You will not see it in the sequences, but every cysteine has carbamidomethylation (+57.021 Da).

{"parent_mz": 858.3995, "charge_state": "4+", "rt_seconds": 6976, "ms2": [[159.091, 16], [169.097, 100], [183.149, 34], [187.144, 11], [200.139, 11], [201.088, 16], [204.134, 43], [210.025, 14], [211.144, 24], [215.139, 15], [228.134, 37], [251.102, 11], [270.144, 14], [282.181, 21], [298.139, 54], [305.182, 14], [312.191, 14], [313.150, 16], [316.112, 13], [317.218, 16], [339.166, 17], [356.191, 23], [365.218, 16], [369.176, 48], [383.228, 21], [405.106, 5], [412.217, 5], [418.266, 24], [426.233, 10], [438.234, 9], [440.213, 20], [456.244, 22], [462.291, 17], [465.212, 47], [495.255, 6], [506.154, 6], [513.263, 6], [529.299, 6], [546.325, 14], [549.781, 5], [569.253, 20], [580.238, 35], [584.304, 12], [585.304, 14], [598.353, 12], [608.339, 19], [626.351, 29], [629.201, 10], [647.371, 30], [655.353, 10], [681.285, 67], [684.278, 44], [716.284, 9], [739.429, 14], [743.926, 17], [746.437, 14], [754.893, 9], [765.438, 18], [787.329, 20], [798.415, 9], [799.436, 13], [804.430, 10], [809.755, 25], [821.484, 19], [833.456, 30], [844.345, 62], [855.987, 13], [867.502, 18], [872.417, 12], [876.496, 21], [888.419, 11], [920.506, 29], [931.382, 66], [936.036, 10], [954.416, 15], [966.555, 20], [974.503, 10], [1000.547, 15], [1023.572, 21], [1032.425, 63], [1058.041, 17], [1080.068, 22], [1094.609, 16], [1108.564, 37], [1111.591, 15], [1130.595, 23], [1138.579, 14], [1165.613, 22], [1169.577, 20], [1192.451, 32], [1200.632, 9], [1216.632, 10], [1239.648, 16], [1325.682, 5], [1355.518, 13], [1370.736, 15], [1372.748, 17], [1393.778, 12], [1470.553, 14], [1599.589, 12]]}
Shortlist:
- GLIGDGLIQVQVQAPAEAAEDYCTSYTDCSAK	98%
Calculated monoisotopic mass: 3429.5705 Da; Error: -0.5 ppm; Matched intensity: 38%; Bond coverage: 18 of 31; Protein: Protein LEG1 homolog (LOC106607754, A0A1S3S853); Location: 144-175; Species: Salmo salar
Matched peaks: y2-H2O 200.14, PAE internal 298.14, y3 305.18, AED internal 316.11, QVQ internal 356.19, APAE internal 369.18, b5-H2O 438.23, PAEAA internal 440.21, b5 456.24, y4 465.21, b6-H2O 495.26, b6 513.26, PAEAAE internal 569.25, y5 580.24, a7 598.35, b7-H2O 608.34, b7 626.35, y6 681.29, b8 739.43, y7 844.35, b9 867.50, y8 931.38, b10 966.56, y9 1032.43, b11 1094.61, y10 1192.45, y11 1355.52, y12 1470.55, y13 1599.59
Likely interfering peptide: DSDCESFDLSVTLTK, charge 2, m/z 858.89; its peaks: y4 462.29, y8 876.50, y9 1023.57, y11 1239.65

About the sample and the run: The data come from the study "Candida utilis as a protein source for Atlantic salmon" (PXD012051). Sample: Salmo salar. Experimental condition: material: blood plasma. Protein digestion was performed with trypsin. Spectrometer: Q Exactive.